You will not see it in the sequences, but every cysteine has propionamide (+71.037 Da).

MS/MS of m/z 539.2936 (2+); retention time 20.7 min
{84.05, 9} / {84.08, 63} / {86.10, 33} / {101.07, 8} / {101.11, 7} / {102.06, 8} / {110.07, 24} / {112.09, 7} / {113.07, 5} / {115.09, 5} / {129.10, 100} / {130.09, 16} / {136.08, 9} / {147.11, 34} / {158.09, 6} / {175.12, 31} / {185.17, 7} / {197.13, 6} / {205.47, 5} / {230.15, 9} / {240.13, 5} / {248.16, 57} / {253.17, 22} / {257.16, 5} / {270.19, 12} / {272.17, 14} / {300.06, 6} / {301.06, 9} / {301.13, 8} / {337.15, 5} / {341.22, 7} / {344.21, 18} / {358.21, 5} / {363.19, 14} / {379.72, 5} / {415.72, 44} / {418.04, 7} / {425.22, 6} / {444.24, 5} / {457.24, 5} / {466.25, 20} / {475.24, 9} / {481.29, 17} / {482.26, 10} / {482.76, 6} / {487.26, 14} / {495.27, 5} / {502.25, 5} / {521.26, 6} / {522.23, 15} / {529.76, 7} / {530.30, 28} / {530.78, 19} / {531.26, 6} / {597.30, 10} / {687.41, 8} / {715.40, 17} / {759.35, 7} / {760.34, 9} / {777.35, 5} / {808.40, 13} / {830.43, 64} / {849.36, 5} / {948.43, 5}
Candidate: IRPNPHDTK
Reliability: 99%
Elemental formula: C46H76N16O14; Precursor error: -0.0 ppm; Matched intensity: 68%; Bond coverage: 6 of 8; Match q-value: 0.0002; Protein: DNA excision repair protein ERCC-5 (ERCC5, P28715); Position in protein: 905-913; Organism: Homo sapiens
Ion assignments: 84.08 immonium K-NH3 | 86.10 immonium L/I | 101.11 immonium K | 110.07 immonium H | 112.09 immonium R-NH3 | 129.10 y(1)-H2O | 130.09 y(1)-NH3 | 147.11 y(1) | 230.15 y(2)-H2O | 248.16 y(2) | 253.17 b(2)-NH3 | 270.19 b(2) | 358.21 b(6) 2+ | 363.19 y(3) | 415.72 b(7) 2+ | 457.24 b(8)-H2O 2+ | 466.25 b(8) 2+ | 481.29 b(4) | 482.76 y(8) 2+ | 530.30 precursor-H2O 2+ | 530.78 precursor-NH3 2+ | 597.30 y(5) | 687.41 a(6) | 715.40 b(6) | 808.40 y(7) | 830.43 b(7)

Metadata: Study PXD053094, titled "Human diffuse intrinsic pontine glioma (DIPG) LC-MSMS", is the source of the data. Organism(s): Homo sapiens. Experimental condition: material: anti-Flag immunoprecipitate from whole-cell lysate; extract: Flag affinity pull-down, SDS-PAGE gel bands. Protein cleavage by trypsin. Acquisition: HCD on Q Exactive HF.